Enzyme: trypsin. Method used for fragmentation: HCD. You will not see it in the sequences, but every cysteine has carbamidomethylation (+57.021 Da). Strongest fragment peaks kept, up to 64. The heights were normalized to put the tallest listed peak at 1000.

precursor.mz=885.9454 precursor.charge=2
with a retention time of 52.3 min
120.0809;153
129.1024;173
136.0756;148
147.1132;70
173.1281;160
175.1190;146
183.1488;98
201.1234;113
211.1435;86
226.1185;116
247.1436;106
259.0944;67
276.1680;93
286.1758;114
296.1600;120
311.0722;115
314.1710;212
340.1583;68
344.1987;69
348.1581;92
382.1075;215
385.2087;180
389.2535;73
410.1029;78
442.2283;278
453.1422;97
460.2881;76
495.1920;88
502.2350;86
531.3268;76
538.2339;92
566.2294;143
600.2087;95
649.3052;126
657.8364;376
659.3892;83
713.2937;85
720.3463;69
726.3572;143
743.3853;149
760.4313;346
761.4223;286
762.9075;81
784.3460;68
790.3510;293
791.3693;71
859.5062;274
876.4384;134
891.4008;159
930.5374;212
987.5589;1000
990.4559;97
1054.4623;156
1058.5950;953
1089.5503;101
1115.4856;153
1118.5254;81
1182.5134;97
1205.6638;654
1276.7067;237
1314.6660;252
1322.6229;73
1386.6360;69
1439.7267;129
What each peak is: y1 +R = 175.1190; y2 +T = 276.1680; y3 +L = 389.2535; y4 +A = 460.2881; y5 +A = 531.3268; y6 +Q = 659.3892; y7 +T = 760.4313; y8 +V = 859.5062; y9 +A = 930.5374; y10 +G = 987.5589; y11 +A = 1058.5950; y12 +F = 1205.6638; y13 +A = 1276.7067; y14 +M[+31.9898] = 1439.7267; b4 = 495.1920; b5 +A = 566.2294; b6 +F = 713.2937; b7 +A = 784.3460; b5-64 = 502.2350; b6-64 = 649.3052; a5 = 538.2339; internal-VT-28 = 173.1281; internal-VT = 201.1234; internal-ALT = 286.1758; internal-M[+15.9949]M[+31.9898] = 311.0722; internal-AM[+15.9949]M[+31.9898] = 382.1075; F immonium = 120.0809
Peptide call: LAM[+15.9949]M[+31.9898]AFAGAVTQAALTR (prob. 0.90)
PTMs: oxidation on M3 and dioxidation on M4
Error: -2.4 ppm
Cleavages seen: 14 of 16
Observed mass: 1769.876 Da